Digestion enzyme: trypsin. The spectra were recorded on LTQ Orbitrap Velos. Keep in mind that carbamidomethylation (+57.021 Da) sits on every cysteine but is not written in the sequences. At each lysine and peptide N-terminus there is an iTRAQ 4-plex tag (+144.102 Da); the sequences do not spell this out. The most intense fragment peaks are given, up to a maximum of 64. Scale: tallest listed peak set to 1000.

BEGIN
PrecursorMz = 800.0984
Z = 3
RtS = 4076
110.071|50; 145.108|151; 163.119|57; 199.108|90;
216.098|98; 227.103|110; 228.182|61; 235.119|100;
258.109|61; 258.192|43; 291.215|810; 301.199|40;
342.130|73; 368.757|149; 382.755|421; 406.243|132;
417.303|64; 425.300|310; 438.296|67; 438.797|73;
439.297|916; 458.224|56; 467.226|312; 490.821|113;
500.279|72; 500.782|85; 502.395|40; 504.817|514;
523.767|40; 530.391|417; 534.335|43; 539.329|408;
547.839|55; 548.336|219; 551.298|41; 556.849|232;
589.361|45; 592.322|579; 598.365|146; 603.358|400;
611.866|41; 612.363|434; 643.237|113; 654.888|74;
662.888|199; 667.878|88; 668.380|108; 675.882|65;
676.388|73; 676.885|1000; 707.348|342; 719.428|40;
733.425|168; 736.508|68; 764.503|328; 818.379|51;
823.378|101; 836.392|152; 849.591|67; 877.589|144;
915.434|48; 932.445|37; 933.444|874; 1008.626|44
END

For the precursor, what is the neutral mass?
2397.273 Da, found by subtracting 1.00728 from the m/z and multiplying the difference by 3.

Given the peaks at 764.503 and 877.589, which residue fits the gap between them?
That is a gap of 113.086, so it matches leucine or isoleucine (L/I) (residue mass 113.084).

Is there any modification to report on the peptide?
Nope.

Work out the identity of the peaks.
291.22 (y1) | 406.24 (y2) | 592.32 (y3) | 707.35 (y4) | 836.39 (y5) | 933.44 (y6) | 467.23 (y6++) | 523.77 (y7++) | 258.19 (b1) | 530.39 (b2) | 764.50 (b4) | 382.76 (b4++) | 877.59 (b5) | 439.30 (b5++) | 1008.63 (b6) | 504.82 (b6++) | 548.34 (b7++) | 612.36 (b8++) | 676.89 (b9++) | 733.43 (b10++) | 818.38 (y5-H2O) | 915.43 (y6-H2O) | 458.22 (y6-H2O++) | 539.33 (b7-H2O++) | 603.36 (b8-H2O++) | 667.88 (b9-H2O++) | 502.40 (a2) | 736.51 (a4) | 849.59 (a5) | 199.11 (PE-CO internal) | 216.10 (SQ internal) | 227.10 (PE internal) | 235.12 (PH internal) | 258.11 (QE internal) | 342.13 (PED internal) | 643.24 (PEDWD internal) | 110.07 (imm(H)) | 145.11 (whole tag) | 668.38 (b9-H2O++ isotope)

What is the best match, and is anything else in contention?
IKPHLMSQELPEDWDK (prob. 0.99)

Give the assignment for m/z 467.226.
The identity of the m/z 467.226 peak is y6++: the last 6 residues (PEDWDK), charge 2+.

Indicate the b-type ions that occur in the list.
b1, b2, b4, b5, b6, b7, b8, b9 and b10.